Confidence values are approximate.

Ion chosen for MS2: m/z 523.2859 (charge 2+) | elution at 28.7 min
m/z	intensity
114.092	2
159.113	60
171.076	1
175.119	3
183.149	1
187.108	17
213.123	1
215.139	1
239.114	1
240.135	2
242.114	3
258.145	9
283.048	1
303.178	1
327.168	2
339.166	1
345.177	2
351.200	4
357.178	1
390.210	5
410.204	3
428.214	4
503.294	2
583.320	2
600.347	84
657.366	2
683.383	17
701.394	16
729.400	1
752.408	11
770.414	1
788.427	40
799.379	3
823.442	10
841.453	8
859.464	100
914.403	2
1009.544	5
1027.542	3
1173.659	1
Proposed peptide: SVASTPISQR
P(correct): 99%
PTMs: none; Chemical formula: C43H76N14O16; Monoisotopic mass: 1044.5564 Da; Explained intensity: 88%; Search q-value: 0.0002; Residues the ladder does not order: S1-V2
Matched peaks:
159.113: a(2)
175.119: y(1)
187.108: b(2)
240.135: b(3)-18
258.145: b(3)
303.178: y(2)
327.168: b(4)-18
345.177: b(4)
351.200: y(6)(2+)
357.178: int. ASTP
390.210: y(3)
428.214: b(5)-18
503.294: y(4)
583.320: y(5)-17
600.347: y(5)
683.383: y(6)-18
701.394: y(6)
770.414: y(7)-18
788.427: y(7)
841.453: y(8)-18
859.464: y(8)

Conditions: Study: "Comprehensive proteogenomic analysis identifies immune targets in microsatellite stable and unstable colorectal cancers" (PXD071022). The sample derives from Homo sapiens. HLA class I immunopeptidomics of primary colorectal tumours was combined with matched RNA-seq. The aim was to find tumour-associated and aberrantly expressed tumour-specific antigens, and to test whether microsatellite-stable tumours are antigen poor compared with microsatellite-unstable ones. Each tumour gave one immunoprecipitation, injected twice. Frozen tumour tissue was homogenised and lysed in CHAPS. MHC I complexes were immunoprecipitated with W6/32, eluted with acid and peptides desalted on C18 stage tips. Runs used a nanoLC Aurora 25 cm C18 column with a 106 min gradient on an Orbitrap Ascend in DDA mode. Conditions of this sample: material: primary tumor tissue (colon); clinical group: colorectal adenocarcinoma; extract: HLA class I peptides (W6/32 immunoprecipitation). Was there a digestion step? No, the peptides were measured without protease treatment. The mass spectrometer used for acquisition was Orbitrap Ascend.